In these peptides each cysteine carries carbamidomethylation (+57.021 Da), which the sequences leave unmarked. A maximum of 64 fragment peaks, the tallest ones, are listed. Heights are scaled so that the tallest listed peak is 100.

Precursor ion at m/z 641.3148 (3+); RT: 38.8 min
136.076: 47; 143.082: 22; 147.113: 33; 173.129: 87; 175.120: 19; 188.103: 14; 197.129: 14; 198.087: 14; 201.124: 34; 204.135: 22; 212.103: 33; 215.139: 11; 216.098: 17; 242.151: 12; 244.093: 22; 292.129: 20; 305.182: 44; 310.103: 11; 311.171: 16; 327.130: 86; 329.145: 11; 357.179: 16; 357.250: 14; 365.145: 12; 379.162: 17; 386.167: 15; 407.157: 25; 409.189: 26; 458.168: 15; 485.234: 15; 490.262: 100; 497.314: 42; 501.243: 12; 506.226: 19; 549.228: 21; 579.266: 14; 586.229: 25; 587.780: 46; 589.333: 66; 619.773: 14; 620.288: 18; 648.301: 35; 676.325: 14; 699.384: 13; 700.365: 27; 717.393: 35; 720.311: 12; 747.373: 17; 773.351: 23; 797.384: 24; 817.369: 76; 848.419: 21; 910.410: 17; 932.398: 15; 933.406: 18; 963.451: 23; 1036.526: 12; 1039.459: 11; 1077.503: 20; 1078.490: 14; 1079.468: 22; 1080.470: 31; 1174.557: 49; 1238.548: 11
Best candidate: NTILEIAQEHGQSPNDR
Confidence: strong, 90%
Lower-ranked matches: none
Chemical formula: C79H128N26O30
Monoisotopic mass: 1920.9290 Da
Mass error: -3.3 ppm
Explained intensity: 12%
Neutral mass: 1920.923 Da
Ion assignments: y14 2+ at 797.38, y7 at 773.35, y1 at 175.12, b2 at 216.10, y8 at 910.41, b3-H2O at 311.17, b2-H2O at 198.09, y12 2+ at 676.33, a2 at 188.10, y11 2+ at 619.77, y4 at 501.24, y9 at 1039.46, y11 at 1238.55
Probably co-isolated: AAVDAGYVPNDMQVGQTGK/3 at m/z 640.98, with b2 at 143.08, y1 at 147.11, y2 at 204.14, b3 at 242.15, y3 at 305.18, b4 at 357.18, b6 at 485.23, y5 at 490.26, y6 at 589.33, b7 at 648.30, y7 at 717.39, y9 at 963.45, y10 at 1077.50, y11 at 1174.56

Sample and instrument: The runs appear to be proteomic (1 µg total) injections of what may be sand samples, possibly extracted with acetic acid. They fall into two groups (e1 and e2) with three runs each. Protein cleavage by trypsin. Fragmentation = HCD.